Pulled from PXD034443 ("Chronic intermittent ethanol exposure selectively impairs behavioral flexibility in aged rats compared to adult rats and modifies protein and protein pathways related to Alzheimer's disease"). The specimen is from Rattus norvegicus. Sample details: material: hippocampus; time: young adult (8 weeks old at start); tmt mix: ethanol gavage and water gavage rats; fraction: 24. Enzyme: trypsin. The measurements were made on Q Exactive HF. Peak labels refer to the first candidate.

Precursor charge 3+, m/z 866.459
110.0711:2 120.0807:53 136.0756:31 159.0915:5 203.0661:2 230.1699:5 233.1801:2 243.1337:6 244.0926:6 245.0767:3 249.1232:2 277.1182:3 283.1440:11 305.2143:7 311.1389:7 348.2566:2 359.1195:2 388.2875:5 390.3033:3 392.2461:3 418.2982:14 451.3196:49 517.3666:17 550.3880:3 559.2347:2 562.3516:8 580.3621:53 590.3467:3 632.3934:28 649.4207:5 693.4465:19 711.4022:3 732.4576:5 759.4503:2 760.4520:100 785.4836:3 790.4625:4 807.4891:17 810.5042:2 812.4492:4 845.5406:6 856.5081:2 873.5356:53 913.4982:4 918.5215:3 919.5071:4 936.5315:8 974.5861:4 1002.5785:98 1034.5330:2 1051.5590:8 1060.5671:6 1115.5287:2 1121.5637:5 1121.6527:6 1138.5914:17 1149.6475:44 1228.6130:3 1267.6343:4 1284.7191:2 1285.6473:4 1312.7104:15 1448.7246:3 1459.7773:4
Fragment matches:
| m/z | ion |
|---|---|
| 451.3196 | y(1) |
| 580.3621 | y(2) |
| 693.4465 | y(3) |
| 807.4891 | y(4) |
| 936.5315 | y(5) |
| 1051.5590 | y(6) |
| 1138.5914 | y(7) |
| 1285.6473 | y(8) |
| 1448.7246 | y(9) |
| 418.2982 | b(1) |
| 517.3666 | b(2) |
| 632.3934 | b(3) |
| 760.4520 | b(4) |
| 873.5356 | b(5) |
| 1002.5785 | b(6) |
| 1149.6475 | b(7) |
| 1312.7104 | b(8) |
| 1459.7773 | b(9) |
| 562.3516 | y(2)-18 |
| 790.4625 | y(4)-17 |
| 918.5215 | y(5)-18 |
| 919.5071 | y(5)-17 |
| 1034.5330 | y(6)-17 |
| 1121.5637 | y(7)-17 |
| 856.5081 | b(5)-17 |
| 390.3033 | a(1) |
| 732.4576 | a(4) |
| 845.5406 | a(5) |
| 974.5861 | a(6) |
| 1121.6527 | a(7) |
| 1284.7191 | a(8) |
| 203.0661 | int. SD |
| 243.1337 | int. IE |
| 244.0926 | int. DQ |
| 245.0767 | int. DE |
| 249.1232 | int. EF-28 |
| 277.1182 | int. EF |
| 283.1440 | int. FY-28 |
| 311.1389 | int. FY |
| 359.1195 | int. DEN |
| 120.0807 | Imm-F |
| 136.0756 | Imm-Y |
| 305.2143 | whole tag |
Peptide matches:
* (+304.21)-LVDQIEFYFSDENLEK(+304.21) - high, 99%
Modifications: a TMTpro tag on the N-terminus and a TMTpro tag on K16
Molecular formula: C107[13C]14H183N21[15N]4O37
Explained intensity: 91%
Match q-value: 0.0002
Neutral mass: 2596.355 Da
Order not shown by the fragments: none